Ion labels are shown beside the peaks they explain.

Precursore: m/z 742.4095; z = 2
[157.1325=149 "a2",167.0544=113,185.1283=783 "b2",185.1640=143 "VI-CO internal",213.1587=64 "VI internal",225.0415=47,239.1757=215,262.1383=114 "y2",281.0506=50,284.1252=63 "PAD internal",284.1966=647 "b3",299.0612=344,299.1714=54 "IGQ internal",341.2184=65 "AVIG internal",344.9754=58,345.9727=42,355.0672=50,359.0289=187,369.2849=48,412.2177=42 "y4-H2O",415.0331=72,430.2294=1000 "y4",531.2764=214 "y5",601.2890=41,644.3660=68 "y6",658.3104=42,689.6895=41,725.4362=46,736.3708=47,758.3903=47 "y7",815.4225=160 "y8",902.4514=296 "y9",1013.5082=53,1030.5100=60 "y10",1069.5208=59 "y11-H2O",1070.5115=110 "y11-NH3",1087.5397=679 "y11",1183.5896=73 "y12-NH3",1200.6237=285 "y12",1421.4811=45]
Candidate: IAVIGQSGNLTPADK (very high, 99%)
Modified residues: none; Formula: C64H110N18O22; Monoisotopic mass: 1482.8042 Da; Precursor error: +0.2 ppm; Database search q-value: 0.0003

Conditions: Proteolytic enzyme: trypsin. Acquired on Q Exactive HF with HCD.